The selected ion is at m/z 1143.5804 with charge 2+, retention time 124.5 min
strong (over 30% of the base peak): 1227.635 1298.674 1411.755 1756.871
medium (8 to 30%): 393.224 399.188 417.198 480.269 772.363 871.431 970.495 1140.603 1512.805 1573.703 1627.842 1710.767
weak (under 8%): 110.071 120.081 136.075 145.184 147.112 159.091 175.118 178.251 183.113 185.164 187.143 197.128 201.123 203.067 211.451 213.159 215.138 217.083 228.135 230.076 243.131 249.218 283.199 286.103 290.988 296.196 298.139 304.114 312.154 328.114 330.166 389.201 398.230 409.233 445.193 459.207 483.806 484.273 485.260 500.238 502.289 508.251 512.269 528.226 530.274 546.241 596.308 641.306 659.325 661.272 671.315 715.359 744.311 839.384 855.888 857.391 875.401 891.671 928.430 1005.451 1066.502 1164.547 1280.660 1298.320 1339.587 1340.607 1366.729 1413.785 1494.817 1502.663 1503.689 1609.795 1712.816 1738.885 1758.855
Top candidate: ITDSIEDTIASK(ac)VVTYDFAR
Match probability: 90%
Molecular formula: C101H160N24O36
Precursor mass error: +1.5 ppm
Explained intensity: 74%
Backbone bonds with an ion: 17 of 19
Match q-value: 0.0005
Protein: Isocitrate dehydrogenase [NADP] (icd, P65099)
Residues: 381-400
Organism: Staphylococcus aureus
Order not fixed by the main ion series: I1-T2, F18-A19
Fragment annotation: 120.081 imm. F, 136.075 imm. Y, 175.118 y1, 183.113 internal-SI-H2O, 187.143 a2, 197.128 b2-H2O, 201.123 internal-SI, 203.067 internal-DS, 215.138 b2, 217.083 internal-TD, 243.131 internal-IE, 286.103 internal-TDS-H2O, 304.114 internal-TDS, 312.154 b3-H2O, 330.166 b3, 389.201 a4, 393.224 y3, 399.188 b4-H2O, 417.198 b4, 445.193 internal-DSIE, 459.207 internal-IEDT, 508.251 y4, 512.269 b5-H2O, 641.306 b6-H2O, 659.325 b6, 671.315 y5, 772.363 y6, 857.391 b8-H2O, 871.431 y7, 875.401 b8, 970.495 y8, 1140.603 y9, 1227.635 y10, 1280.660 y11-H2O, 1298.674 y11, 1411.755 y12, 1512.805 y13, 1627.842 y14, 1756.871 y15

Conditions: In terms of species, the sample is from Staphylococcus aureus. Proteins were proteolysed with trypsin. Instrument | Orbitrap Fusion Lumos.